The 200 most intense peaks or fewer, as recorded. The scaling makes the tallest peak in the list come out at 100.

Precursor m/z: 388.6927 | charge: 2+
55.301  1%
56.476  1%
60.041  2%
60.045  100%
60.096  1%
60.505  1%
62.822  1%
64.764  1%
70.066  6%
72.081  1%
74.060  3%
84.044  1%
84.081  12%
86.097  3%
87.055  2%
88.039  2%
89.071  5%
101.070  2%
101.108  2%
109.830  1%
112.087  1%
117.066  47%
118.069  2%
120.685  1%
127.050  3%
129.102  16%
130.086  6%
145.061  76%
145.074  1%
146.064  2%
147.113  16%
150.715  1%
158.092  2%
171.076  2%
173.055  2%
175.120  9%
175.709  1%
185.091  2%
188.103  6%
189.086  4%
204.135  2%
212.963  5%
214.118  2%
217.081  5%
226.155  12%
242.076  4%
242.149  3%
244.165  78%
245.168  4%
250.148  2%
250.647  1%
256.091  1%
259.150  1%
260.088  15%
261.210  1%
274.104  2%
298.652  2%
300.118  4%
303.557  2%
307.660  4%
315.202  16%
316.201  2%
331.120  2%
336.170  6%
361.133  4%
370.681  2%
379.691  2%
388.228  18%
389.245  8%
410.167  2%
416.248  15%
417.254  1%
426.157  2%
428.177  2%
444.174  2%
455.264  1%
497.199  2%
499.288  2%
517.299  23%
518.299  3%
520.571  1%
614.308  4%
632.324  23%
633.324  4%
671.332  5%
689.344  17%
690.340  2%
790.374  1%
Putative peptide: SGDTTAPK - firm, 99%
Modifications: none
Formula: C31H53N9O14
Share of listed intensity explained: 82%
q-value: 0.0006
From protein: NADH dehydrogenase [ubiquinone] flavoprotein 1, mitochondrial (NDUFV1, P25708)
Residues: 21-28
Cleavage: one end was not made by the enzyme
Residues the ladder does not order: none
Peak assignments: 147.113: y1, 244.165: y2, 315.202: y3, 416.248: y4, 517.299: y5, 259.150: y5++, 632.324: y6, 689.344: y7, 145.061: b2, 260.088: b3, 361.133: b4, 129.102: y1-H2O, 130.086: y1-NH3, 226.155: y2-H2O, 499.288: y5-H2O, 250.148: y5-H2O++, 614.308: y6-H2O, 307.660: y6-H2O++, 671.332: y7-H2O, 336.170: y7-H2O++, 127.050: b2-H2O, 242.076: b3-H2O, 444.174: b5-H2O, 60.045: a1, 117.066: a2, 379.691: precursor-H2O++, 173.055: GD internal, 189.086: DT-CO internal, 217.081: DT internal, 256.091: GDT-H2O internal, 274.104: GDT internal, 70.066: imm. P, 74.060: imm. T, 84.081: imm. K-NH3, 88.039: imm. D, 101.108: imm. K, 118.069: a2 M+1, 146.064: b2 M+1, 245.168: y2 M+1, 250.647: y5-H2O++ M+1, 417.254: y4 M+1, 518.299: y5 M+1, 633.324: y6 M+1

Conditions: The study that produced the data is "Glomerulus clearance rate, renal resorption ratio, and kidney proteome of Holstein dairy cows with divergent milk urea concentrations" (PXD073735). The specimen is from Bos taurus. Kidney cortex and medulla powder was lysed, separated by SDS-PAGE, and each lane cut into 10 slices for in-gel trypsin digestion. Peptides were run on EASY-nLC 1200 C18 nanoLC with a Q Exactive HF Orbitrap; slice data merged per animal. Recorded for this sample: strain: German Holstein; material: kidney cortex and medulla; medium: total mixed ration, 15% crude protein. The proteins underwent trypsin digestion. MS instrument: Q Exactive HF.